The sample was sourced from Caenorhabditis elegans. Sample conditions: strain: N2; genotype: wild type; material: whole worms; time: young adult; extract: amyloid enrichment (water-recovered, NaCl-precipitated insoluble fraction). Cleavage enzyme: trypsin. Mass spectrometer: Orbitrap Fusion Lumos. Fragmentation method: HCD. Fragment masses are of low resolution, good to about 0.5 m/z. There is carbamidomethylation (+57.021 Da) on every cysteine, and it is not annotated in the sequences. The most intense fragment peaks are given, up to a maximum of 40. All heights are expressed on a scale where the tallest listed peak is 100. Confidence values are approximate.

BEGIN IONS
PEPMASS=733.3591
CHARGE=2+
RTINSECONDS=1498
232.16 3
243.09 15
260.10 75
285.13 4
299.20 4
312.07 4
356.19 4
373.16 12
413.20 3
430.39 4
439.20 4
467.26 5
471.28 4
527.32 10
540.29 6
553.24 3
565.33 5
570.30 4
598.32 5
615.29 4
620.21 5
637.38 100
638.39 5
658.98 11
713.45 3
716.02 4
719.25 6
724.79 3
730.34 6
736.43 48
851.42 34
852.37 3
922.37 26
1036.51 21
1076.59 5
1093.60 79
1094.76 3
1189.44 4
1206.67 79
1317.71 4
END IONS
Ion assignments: a2 (232.16), b2-17 (243.09), b2 (260.10), b3-17 (356.19), b3 (373.16), b4-17 (413.20), b4 (430.39), y3 (439.20), b5-17 (527.32), y4 (540.29), b6-17 (598.32), b6 (615.29), y5 (637.38), y5 M+1 (638.39), y12-18(2+) (658.98), b7-17 (713.45), b7 (730.34), y6 (736.43), y7 (851.42), y7 M+1 (852.37), y8 (922.37), y9 (1036.51), y10-17 (1076.59), y10 (1093.60), y10 M+1 (1094.76), y11 (1206.67), y12-17 (1317.71)
Suggested sequence: MQLGNADVPTTRY
Probability correct: 99%
Alternative assignments: none close
Modifications: none | Backbone bonds with an ion: 9 of 12 | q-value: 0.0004 | Protein: Complex I-B14.7 (nduf-11, Q17512) | Location: 315-327 | Protein's organism: Caenorhabditis elegans | Residues the ladder does not order: M1-Q2, T11-Y13